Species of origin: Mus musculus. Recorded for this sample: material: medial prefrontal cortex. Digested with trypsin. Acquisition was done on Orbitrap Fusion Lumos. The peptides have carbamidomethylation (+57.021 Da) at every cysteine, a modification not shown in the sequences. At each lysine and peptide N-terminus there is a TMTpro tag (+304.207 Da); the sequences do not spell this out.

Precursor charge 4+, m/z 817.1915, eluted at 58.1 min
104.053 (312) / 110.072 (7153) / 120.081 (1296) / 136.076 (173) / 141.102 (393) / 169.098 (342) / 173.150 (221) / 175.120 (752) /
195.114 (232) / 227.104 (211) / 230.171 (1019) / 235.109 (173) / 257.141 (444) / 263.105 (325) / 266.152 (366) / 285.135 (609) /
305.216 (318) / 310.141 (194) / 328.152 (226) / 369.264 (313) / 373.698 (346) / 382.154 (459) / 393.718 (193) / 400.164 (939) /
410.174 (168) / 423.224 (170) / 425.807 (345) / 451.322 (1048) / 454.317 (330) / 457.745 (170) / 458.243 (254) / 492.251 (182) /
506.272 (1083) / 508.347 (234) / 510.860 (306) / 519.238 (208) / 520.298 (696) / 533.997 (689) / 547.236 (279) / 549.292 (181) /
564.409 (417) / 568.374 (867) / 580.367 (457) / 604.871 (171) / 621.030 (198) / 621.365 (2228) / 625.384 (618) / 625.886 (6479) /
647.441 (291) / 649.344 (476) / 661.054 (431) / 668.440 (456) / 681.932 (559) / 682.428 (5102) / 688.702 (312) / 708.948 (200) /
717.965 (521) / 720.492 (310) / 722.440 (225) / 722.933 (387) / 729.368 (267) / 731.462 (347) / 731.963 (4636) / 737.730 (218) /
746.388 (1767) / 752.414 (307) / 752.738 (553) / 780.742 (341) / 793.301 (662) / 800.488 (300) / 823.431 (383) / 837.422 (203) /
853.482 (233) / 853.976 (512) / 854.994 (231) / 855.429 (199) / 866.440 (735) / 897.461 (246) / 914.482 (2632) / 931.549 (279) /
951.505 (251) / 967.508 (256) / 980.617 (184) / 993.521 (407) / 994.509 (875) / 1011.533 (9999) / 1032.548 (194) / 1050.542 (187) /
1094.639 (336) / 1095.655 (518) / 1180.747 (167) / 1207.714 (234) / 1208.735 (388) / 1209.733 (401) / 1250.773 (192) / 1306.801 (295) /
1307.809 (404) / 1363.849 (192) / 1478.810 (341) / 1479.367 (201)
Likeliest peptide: KLGIDDLVHFDFMDPPAPETLMR
Confidence: 99%
Calculated monoisotopic mass: 3264.7172 Da | Error: +6.0 ppm | Source protein: ATP-dependent RNA helicase DHX15 (Dhx15, O35286) | Species: Mus musculus | Precursor neutral mass: 3264.737 Da | Residues whose order the peaks leave open: F10-D11, F12-D14, P16-A17, T20-M22
Annotated peaks: 104.05 imm. M, 110.07 imm. H, 120.08 imm. F, 141.10 PA-CO internal, 169.10 PA internal, 175.12 y1, 195.11 PP internal, 227.10 PE internal, 235.11 FD-CO internal, 257.14 HF-CO internal, 263.11 FD internal, 266.15 PPA internal, 285.14 HF internal, 305.22 cleaved tag, 310.14 DPP internal, 328.15 PET internal, 369.26 b1(2+), 373.70 y6(2+), 400.16 HFD internal, 410.17 FDF internal, 425.81 b2(2+), 454.32 b3(2+), 457.75 y8(2+), 492.25 PPAPE internal, 506.27 y9(2+), 510.86 b4(2+), 520.30 y4, 534.00 b9(3+), 547.24 HFDF internal, 568.37 b5(2+), 621.37 b11(3+), 625.89 b6(2+), 649.34 y5, 682.43 b7(2+), 729.37 y6-NH3, 731.96 b8(2+), 746.39 y6, 752.41 b14(3+), 800.49 b9(2+), 897.46 y8-NH3, 914.48 y8, 931.55 b11(2+), 993.52 y9-H2O, 994.51 y9-NH3, 1011.53 y9, 1250.77 b6, 1363.85 b7